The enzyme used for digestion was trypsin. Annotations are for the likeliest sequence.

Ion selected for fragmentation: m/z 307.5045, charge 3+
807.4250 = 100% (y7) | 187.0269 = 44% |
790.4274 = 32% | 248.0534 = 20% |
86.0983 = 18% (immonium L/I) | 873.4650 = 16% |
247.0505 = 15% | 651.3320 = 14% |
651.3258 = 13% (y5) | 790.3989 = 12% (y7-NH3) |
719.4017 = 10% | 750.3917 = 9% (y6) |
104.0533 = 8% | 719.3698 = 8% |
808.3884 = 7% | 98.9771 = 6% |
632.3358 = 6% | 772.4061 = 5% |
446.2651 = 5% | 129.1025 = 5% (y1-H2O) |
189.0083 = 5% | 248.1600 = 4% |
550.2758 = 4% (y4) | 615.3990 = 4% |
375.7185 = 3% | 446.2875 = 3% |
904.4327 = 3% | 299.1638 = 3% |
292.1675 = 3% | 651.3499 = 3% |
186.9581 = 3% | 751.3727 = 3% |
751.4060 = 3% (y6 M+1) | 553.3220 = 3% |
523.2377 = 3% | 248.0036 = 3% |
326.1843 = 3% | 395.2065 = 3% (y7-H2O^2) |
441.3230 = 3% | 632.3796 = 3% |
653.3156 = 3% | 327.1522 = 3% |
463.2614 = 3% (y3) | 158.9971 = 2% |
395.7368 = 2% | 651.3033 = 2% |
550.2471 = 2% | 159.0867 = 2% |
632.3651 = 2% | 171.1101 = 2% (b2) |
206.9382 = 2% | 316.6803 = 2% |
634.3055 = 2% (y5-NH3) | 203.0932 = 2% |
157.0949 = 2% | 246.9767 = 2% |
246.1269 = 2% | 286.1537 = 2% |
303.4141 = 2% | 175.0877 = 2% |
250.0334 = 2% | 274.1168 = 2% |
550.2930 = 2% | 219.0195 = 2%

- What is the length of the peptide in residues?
  Length: 8 residues.

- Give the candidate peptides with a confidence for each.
  * IGVTSC(cam)RK - 0.98